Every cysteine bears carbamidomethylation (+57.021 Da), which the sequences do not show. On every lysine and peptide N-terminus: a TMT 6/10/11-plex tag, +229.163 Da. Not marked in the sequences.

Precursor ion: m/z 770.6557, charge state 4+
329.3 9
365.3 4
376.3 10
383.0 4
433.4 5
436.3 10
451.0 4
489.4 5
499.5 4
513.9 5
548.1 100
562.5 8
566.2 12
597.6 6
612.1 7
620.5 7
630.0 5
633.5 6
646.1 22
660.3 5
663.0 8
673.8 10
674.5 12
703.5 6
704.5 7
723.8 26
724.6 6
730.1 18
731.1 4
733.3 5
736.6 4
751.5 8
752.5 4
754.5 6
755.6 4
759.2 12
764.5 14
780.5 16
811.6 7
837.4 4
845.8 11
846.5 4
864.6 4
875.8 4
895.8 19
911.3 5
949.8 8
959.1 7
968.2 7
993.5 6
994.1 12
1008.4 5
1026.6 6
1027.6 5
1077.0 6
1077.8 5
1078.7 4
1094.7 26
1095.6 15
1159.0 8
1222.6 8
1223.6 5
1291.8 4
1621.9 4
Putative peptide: VPPLQPM[Oxidation]GPTCPTPAPVPPPEAPSPFR
Probability correct: 99%
Lower-ranked matches: none in contention
Mods: oxidation on M7 | Chemical formula: C138[13C]4H220N33[15N]O38S2 | Calculated mass: 3078.5874 Da | Precursor mass error: +2.0 ppm | Explained intensity: 50% | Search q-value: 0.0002 | From protein: Proline-, glutamic acid- and leucine-rich protein 1 (PELP1, Q8IZL8) | Location: 635-661 | Precursor neutral mass: 3078.594 Da
Ions assigned: y10²⁺ = 548.1; y10 = 1094.7; y12²⁺ = 646.1; b15²⁺ = 895.8; y14²⁺ = 730.1; y15²⁺ = 780.5; y10 13C = 1095.6; b5 = 764.5; y6 = 674.5; b1 = 329.3; y23²⁺ = 1222.6; y22²⁺ = 1159.0; b13²⁺ = 811.6; b17²⁺ = 993.5; y11²⁺ = 597.6; y9²⁺ = 499.5; a5 = 736.6; y8²⁺ = 451.0; b13 = 1621.9

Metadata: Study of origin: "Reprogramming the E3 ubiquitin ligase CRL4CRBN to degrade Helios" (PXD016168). Sample: Homo sapiens. Proteins were proteolysed with trypsin. Instrument and fragmentation method: Orbitrap Fusion Lumos, CID. Fragment m/z values are accurate only to about 0.5.